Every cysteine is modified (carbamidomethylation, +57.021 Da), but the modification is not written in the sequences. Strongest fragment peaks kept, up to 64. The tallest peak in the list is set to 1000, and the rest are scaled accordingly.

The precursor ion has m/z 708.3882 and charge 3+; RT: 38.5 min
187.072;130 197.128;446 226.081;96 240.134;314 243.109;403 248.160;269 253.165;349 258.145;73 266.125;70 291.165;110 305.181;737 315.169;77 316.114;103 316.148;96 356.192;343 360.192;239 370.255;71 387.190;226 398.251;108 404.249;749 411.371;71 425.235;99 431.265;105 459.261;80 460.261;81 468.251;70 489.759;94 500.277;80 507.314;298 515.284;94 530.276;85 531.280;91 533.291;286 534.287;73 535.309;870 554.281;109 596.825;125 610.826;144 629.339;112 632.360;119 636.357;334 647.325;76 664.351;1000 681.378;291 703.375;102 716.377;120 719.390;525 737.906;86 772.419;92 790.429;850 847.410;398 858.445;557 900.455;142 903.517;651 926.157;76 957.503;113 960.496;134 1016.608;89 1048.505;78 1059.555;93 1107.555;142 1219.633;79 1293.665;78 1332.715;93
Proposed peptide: LRGAHEKGEELLASVEVGTK (99%)
PTMs: none
Theoretical neutral mass: 2122.1382 Da
Intensity explained: 64%
Observed mass: 2122.143 Da
Residues the ladder does not order: L1-A4, K7-G8, T19-K20
What each peak is:
b(6) 664.35
b(5) 535.31
y(8) 790.43
y(4) 404.25
y(3) 305.18
y(9) 903.52
y(7) 719.39
b(2)-NH3 253.17
a(6) 636.36
a(5) 507.31
y(5) 533.29
y(2) 248.16
ASVE internal 387.19
b(11) 2+ 610.83
b(10) 1107.56
b(9)-H2O 960.50
GE internal 187.07
y(6) 632.36
y(12)-NH3 2+ 629.34
b(10) 2+ 554.28
b(4) 398.25
GEE internal 316.11
b(8) 2+ 425.24
SVE internal 316.15
b(9) 2+ 489.76
y(5)-H2O 515.28
y(8)-H2O 772.42
y(10) 1016.61
b(6)-NH3 647.33
y(5)-H2O 2+ 258.15
a(4) 370.26
GAH internal 266.13

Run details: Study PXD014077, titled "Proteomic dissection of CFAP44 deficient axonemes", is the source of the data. Origin (species): Leishmania mexicana MHOM/GT/2001/U1103. The study asks how loss of the axonemal protein CFAP44 changes the protein composition of the Leishmania mexicana flagellar axoneme. Flagellar skeletons were purified from CFAP44 knockout promastigotes and the parental Cas9 T7 line and compared by label-free quantitative proteomics. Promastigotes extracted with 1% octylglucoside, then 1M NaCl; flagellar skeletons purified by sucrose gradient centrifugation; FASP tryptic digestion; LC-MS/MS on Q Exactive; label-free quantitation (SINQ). The sample: strain: MHOM/GT/2001/U1103 Cas9 T7; material: flagellar skeletons (axonemes) of promastigotes; genotype: parental (Cas9 T7); extract: detergent- and salt-insoluble flagellar skeleton fraction. Digestion of the proteins employed trypsin. Fragmentation: HCD; instrument: Q Exactive.